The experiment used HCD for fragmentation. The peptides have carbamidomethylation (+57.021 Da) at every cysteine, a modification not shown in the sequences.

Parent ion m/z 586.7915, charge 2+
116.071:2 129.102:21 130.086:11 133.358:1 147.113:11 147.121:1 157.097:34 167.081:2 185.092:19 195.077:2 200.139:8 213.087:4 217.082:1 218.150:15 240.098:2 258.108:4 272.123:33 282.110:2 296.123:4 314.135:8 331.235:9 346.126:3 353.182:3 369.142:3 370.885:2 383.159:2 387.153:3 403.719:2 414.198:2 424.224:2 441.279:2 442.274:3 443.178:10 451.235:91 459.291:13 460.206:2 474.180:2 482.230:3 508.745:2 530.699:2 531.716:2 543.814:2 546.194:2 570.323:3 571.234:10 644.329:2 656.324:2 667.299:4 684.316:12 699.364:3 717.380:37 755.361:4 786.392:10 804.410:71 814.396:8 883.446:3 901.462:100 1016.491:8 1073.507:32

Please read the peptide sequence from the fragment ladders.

The precursor at m/z 586.7915 with charge 2+ has a neutral mass of 1171.568 Da.

The y series is read from the C-terminus and starts from water plus a proton (19.018):
y1 147.113: +128.095 = K
y2 218.150: +71.037 = A
y3 331.235: +113.085 = L/I
y4 459.291: +128.056 = Q
y6 717.380: +258.089 = possibly E + E
y7 804.410: +87.030 = S
y8 901.462: +97.052 = P
y9 1016.491: +115.029 = D
y10 1073.507: +57.016 = G
MH+ exceeds the last y ion by 99.07, corresponding to V

From a start of one proton (1.007), the b ions read from the N-terminal end:
b? 157.097: +156.090 = a gap that fits R, or G + V (order open)
b? 272.123: +115.026 = D

What the steps support is VGDPS[gap 258.089]QLAK; they leave the rest open. Leu and Ile weigh the same, so both are written L.

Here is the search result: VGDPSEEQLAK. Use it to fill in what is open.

258.089 = EE (calculated 258.085)
The whole peptide comes to 1171.572 Da, against 1171.568 measured.

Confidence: confident
Fragment ions:
147.113: y(1) +K
218.150: y(2) +A
331.235: y(3) +L
459.291: y(4) +Q
717.380: y(6) +EE
804.410: y(7) +S
901.462: y(8) +P
451.235: y(8) 2+
1016.491: y(9) +D
508.745: y(9) 2+
1073.507: y(10) +G
157.097: b(2) +VG
272.123: b(3) +D
130.086: y(1)-NH3
200.139: y(2)-H2O
441.279: y(4)-H2O
570.323: y(5)-H2O
699.364: y(6)-H2O
786.392: y(7)-H2O
883.446: y(8)-H2O
129.102: a(2)
167.081: internal-PS-H2O
185.092: internal-PS
213.087: internal-DP
217.082: internal-SE
240.098: internal-EQ-H2O
258.108: internal-EQ
296.123: internal-PSE-H2O
314.135: internal-PSE
346.126: internal-SEE
369.142: internal-EEQ-H2O
387.153: internal-EEQ
443.178: internal-PSEE
474.180: internal-SEEQ
571.234: internal-PSEEQ
684.316: internal-PSEEQL